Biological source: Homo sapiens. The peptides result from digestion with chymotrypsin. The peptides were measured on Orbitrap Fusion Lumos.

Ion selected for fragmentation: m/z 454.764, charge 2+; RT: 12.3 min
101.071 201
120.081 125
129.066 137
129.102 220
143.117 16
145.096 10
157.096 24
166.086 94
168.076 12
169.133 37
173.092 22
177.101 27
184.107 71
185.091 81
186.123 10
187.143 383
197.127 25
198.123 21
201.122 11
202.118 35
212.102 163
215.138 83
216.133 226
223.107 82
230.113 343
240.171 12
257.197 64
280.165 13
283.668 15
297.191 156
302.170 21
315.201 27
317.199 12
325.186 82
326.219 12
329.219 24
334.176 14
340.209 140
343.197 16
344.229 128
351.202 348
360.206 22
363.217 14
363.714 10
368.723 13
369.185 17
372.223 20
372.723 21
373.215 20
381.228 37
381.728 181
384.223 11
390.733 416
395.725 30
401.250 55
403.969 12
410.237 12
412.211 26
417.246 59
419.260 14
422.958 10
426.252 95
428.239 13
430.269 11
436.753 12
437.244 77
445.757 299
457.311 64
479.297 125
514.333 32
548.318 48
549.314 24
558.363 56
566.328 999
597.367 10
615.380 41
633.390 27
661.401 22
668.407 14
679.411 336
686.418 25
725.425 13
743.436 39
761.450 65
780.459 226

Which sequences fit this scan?
#1 GATISKKGF (confident, 99%)

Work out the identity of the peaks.
y_1 +F	166.09
y_2 +G	223.11
y_3 +K	351.20
y_4 +K	479.30
y_5 +S	566.33
y_5 2+	283.67
y_6 +I	679.41
y_6 2+	340.21
y_7 +T	780.46
y_7 2+	390.73
y_8 2+ +A	426.25
b_2 +GA	129.07
b_3 +T	230.11
b_4 +I	343.20
b_7 +SKK	686.42
b_8 +G	743.44
b_8 2+	372.22
y_3-NH3	334.18
y_5-H2O	548.32
y_6-H2O	661.40
y_7-H2O 2+	381.73
y_8-H2O 2+	417.25
b_3-H2O	212.10
b_4-H2O	325.19
b_7-H2O	668.41
b_8-H2O	725.43
b_8-H2O 2+	363.22
b_8-NH3 2+	363.71
a_2	101.07
a_3	202.12
a_4	315.20
precursor-H2O 2+	445.76
int. AT-CO	145.10
int. AT	173.09
int. KG	186.12
int. TI-CO	187.14
int. TI-H2O	197.13
int. SK-H2O	198.12
int. IS	201.12
int. TI	215.14
int. SK	216.13
int. KK	257.20
int. TIS	302.17
int. SKK-H2O	326.22
int. ISK	329.22
int. SKK	344.23
int. SKKG	401.25
int. ISKK	457.31
imm(F)	120.08

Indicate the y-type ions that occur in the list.
y1, y2, y3, y4, y5, y6, y7 and y8.

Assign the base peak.
At m/z 566.328: y_5, corresponding to the last 5 residues (SKKGF), charge 1+.